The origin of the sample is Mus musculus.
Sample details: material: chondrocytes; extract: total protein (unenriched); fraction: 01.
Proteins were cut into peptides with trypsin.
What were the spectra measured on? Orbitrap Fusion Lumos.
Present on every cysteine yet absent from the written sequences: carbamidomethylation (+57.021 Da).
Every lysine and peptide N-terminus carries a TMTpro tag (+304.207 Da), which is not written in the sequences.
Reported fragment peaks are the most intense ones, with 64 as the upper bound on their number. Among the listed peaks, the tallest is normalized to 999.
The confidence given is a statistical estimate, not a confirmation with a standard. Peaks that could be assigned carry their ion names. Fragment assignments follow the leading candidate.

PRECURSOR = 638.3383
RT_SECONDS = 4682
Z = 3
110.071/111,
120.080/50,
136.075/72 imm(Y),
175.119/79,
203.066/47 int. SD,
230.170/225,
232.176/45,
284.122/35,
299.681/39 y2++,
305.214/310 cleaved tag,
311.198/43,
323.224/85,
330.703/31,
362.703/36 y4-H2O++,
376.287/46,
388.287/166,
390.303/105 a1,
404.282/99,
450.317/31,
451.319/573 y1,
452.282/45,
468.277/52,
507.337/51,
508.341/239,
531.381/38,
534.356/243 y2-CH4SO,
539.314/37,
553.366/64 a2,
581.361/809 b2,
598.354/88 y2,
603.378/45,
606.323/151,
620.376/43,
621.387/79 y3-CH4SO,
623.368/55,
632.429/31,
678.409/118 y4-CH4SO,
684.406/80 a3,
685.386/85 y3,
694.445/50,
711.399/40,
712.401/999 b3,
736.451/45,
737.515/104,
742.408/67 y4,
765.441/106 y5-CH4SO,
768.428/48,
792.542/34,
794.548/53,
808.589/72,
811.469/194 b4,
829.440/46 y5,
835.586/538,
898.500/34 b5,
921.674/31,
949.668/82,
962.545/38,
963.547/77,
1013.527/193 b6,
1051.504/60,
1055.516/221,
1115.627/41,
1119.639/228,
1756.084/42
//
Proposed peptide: LYMVSDASGSM[Oxidation]K (confidence 0.98)
Elemental formula: C70[13C]14H139N15[15N]4O26S2 | Calculated mass: 1911.9931 Da | Error: -0.0 ppm | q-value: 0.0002 | Protein match: Scinderin (Scin, Q60604) | Protein positions: 251-262 | Organism: Mus musculus | Precursor neutral mass: 1911.993 Da | Order not shown by the fragments: L1-Y2